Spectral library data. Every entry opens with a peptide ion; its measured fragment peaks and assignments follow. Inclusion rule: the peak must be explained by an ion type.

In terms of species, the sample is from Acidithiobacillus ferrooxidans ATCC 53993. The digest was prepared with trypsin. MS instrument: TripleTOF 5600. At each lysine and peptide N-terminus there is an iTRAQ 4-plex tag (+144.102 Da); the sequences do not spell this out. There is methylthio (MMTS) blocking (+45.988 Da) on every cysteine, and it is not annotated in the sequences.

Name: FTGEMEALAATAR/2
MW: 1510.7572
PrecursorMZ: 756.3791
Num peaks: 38
175.12 100 y1
246.16 56 y2
256.16 33 internal ALA
264.18 133 a1
292.18 219 b1
318.11 36 internal GEM
330.18 103 y3-17
332.13 64 internal MEA
347.21 56 y3
365.23 43 a2
393.23 54 b2
418.24 57 y4
450.25 77 b3
472.25 42 y5-17
489.28 141 y5
551.30 85 a4
561.27 34 b4-18
579.29 290 b4
585.32 63 y6-17
602.36 121 y6
673.39 278 y7
710.33 139 b5
747.38 135 precursor-18^2
784.43 33 y8-18
802.44 282 y8
821.36 40 b6-18
839.36 205 b6
910.40 280 b7
933.48 443 y9
1023.50 109 b8
1044.53 70 y10-18
1062.52 212 y10
1094.51 49 b9
1101.55 53 y11-18
1119.53 503 y11
1202.57 76 y12-18
1220.58 922 y12
1511.75 999 precursor
Assignment confidence: 0.99

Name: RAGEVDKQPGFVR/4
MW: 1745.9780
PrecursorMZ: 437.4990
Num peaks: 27
120.08 276 Imm-F
175.12 369 y1
257.16 188 y2-17
274.19 196 y2
279.66 274 b4^2
355.22 150 b2-17
372.24 170 b2
404.24 73 y3-17
412.24 480 b3-17
421.26 236 y3
429.27 210 b3
461.25 86 y4-17
478.28 598 y4
488.30 212 y7^2
530.32 331 a4
541.28 571 b4-17
558.31 867 b4
575.32 999 y5
640.35 150 b5-17
686.36 435 y6-17
703.38 135 y6
755.38 205 b6-17
772.41 783 b6
1016.60 93 a7
1027.60 85 b7-17
1044.60 260 b7
1172.67 121 b8
Assignment confidence: 0.99

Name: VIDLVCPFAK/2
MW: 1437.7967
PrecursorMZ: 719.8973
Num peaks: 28
120.08 35 Imm-F
201.12 21 internal ID-28
216.19 154 a1
229.12 48 internal ID
244.18 233 b1
291.22 327 y1
316.17 24 internal PFA
342.20 41 internal IDL
357.26 107 b2
362.25 302 y2
441.27 38 internal IDLV
465.16 38 internal CPFA
472.28 999 b3
509.32 132 y3
557.38 70 a4
585.37 335 b4
606.37 643 y4
684.44 169 b5
755.36 558 y5
805.44 29 a6
833.42 72 b6
854.43 227 y6
967.51 167 y7
1064.54 26 y8-18
1082.54 169 y8
1177.60 21 y9-18
1195.61 187 y9
1438.79 207 precursor
Assignment confidence: 0.99